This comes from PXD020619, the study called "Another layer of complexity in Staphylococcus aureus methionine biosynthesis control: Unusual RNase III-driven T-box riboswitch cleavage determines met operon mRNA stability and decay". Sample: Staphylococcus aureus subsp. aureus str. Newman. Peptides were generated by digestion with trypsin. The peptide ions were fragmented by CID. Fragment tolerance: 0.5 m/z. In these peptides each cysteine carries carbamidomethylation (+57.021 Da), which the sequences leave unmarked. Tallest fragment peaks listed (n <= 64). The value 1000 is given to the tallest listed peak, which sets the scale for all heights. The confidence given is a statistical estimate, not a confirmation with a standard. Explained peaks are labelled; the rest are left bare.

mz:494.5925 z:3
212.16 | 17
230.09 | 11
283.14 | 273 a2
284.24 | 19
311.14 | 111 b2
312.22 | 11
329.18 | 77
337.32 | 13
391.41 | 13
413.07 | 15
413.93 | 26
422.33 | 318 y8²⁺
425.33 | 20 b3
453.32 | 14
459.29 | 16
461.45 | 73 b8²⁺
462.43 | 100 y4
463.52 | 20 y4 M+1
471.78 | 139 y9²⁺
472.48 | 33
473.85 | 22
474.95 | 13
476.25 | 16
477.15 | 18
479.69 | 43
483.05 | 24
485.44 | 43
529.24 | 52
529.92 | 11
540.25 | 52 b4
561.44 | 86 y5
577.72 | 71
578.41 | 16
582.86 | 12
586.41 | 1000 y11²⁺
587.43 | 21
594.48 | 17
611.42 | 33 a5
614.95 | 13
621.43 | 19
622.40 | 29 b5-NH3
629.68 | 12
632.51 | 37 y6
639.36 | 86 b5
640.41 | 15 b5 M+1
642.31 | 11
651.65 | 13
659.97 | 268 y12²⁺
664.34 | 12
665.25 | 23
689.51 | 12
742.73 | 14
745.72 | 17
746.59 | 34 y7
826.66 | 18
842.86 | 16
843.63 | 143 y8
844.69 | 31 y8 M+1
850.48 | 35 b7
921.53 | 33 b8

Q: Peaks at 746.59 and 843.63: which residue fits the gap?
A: It works out to 97.04, which fits proline (P) (residue mass 97.05).

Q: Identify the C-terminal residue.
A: K, that is, lysine.

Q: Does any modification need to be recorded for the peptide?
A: Yes, as follows: a heavy SILAC label on K13.

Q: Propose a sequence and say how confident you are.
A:
#1 YFNDVPNAVAHVK(+8)	near certain, 99%